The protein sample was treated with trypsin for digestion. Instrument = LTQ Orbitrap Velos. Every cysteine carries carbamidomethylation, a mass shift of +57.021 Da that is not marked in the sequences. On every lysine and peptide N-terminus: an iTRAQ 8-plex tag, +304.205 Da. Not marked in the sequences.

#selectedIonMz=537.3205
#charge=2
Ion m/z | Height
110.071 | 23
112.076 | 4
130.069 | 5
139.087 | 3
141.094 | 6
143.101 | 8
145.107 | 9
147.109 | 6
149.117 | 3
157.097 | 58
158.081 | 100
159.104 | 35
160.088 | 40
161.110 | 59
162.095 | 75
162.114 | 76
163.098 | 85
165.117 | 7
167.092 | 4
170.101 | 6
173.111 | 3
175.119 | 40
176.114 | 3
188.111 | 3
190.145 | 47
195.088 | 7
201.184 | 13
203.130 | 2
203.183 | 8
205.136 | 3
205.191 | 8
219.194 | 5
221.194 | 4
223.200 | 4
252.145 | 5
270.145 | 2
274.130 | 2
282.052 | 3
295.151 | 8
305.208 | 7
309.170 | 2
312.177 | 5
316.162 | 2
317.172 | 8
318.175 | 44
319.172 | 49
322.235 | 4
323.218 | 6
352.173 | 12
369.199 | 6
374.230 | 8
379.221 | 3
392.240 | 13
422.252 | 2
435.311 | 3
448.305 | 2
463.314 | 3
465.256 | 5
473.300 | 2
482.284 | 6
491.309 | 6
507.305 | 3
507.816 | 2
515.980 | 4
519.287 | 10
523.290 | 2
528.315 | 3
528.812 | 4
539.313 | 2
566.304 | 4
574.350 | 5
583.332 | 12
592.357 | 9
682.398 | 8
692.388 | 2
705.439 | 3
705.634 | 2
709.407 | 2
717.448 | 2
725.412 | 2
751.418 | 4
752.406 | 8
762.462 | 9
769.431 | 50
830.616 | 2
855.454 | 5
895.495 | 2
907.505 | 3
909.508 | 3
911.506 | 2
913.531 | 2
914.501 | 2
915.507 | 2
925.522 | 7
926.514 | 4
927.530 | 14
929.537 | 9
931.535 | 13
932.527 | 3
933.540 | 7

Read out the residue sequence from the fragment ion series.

Since the precursor at m/z 537.3205 has charge 2+, its neutral mass is 1072.626 Da.

Reading the y ions from the C-terminus, with water plus a proton (19.018) as the start:
y1 175.119: +156.101 = R
y2 312.177: +137.058 = H
y3 369.199: +57.022 = G
y4 482.284: +113.085 = L/I
y5 583.332: +101.048 = T
y6 682.398: +99.066 = V
From the final y ion to the full peptide (MH+): 391.24 = S with the terminal +304.21

b ions: N-terminus first, starting mass one proton (1.007):
b1 392.240: +391.233 = S with the terminal +304.21
b2 491.309: +99.069 = V
b3 592.357: +101.048 = T
b4 705.439: +113.082 = L/I
b5 762.462: +57.023 = G
Taking water and the last b ion from MH+ leaves 293.16 = a gap (could be H + R, in either order)

SVTLGHR, calculated mass 1072.630 Da, is the peptide that was matched. Note that the steps do not separate L from I.

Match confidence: 99%
Annotated peaks: {"110.071": "immonium H", "175.119": "y1", "295.151": "y2-NH3", "312.177": "y2", "352.173": "y3-NH3", "369.199": "y3", "392.240": "b1", "463.314": "a2", "465.256": "y4-NH3", "473.300": "b2-H2O", "482.284": "y4", "491.309": "b2", "528.315": "precursor-H2O²⁺", "528.812": "precursor-NH3²⁺", "566.304": "y5-NH3", "574.350": "b3-H2O", "583.332": "y5", "592.357": "b3", "682.398": "y6", "705.439": "b4", "762.462": "b5"}